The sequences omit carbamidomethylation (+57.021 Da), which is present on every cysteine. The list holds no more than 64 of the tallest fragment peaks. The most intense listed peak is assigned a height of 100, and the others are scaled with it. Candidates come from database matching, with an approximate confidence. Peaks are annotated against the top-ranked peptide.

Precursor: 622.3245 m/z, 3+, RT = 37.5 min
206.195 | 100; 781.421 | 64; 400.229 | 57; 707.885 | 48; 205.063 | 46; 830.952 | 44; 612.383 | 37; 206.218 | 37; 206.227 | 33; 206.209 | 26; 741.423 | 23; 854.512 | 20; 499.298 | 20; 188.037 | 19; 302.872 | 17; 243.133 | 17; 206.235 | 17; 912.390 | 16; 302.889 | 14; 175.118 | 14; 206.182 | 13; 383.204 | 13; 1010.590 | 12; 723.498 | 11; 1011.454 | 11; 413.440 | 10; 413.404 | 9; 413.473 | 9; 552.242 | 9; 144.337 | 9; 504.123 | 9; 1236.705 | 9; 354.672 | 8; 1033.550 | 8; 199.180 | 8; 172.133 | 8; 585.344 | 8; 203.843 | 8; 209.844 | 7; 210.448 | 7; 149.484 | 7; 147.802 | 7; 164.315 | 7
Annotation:
ion	m/z
y1	175.12
b2	205.06
internal LE	243.13
y3-NH3	383.20
y3	400.23
y4	499.30
y5	612.38
y13++	707.89
y6	741.42
y14++	781.42
y15++	830.95
y7	854.51
b9	912.39
y9	1010.59
b10	1011.45
Best match: GM[Oxidation]VFGIPDGVLELVPQR, carrying a sodium ion in place of a proton (+21.982 Da) at an undetermined site (prob. 0.90)
From protein: Basement membrane-specific heparan sulfate proteoglycan core protein (Hspg2, Q05793)
Residues: 486-502
Taxon: Mus musculus
Precursor neutral mass: 1863.952 Da

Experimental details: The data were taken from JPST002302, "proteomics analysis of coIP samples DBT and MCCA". The analysed material came from Mus musculus. Recorded for this sample: treatment: anti-MCCA antibody pull-down. The sample was digested using trypsin. The peptide ions were fragmented by HCD; the mass spectrometer was Q Exactive.